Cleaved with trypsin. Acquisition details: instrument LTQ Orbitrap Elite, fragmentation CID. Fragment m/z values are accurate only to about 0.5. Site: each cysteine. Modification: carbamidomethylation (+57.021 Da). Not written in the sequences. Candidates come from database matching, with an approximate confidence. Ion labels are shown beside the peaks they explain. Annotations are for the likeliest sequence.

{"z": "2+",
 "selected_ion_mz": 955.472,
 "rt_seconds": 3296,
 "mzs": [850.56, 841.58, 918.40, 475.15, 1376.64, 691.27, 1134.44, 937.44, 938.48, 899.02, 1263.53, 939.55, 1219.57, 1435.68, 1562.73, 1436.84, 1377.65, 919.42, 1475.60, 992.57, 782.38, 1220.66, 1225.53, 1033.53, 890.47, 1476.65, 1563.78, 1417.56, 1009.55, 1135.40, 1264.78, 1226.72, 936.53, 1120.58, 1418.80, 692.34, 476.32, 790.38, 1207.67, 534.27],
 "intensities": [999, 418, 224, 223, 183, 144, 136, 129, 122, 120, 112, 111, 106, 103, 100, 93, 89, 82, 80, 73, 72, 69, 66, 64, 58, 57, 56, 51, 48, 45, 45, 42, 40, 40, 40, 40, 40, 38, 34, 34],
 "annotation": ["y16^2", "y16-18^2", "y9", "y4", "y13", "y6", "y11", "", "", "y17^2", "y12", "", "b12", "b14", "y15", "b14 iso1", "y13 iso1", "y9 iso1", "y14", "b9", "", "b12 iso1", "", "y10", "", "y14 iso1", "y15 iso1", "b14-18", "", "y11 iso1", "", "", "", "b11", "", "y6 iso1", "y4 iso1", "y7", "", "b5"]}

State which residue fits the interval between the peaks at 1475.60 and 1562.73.
The observed gap, 87.13, agrees with the residue mass of serine (S), 87.03.

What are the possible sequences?
1. IPHSVLETDGAVSEPCAK (prob. 99%)

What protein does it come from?
Putative competence-damage inducible protein (cinA, A0A7W0C135), residues 317 to 334.

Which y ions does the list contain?
y4, y6, y7, y9, y10, y11, y12, y13, y14, y15, y16 and y17.

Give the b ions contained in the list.
b5, b9, b11, b12 and b14.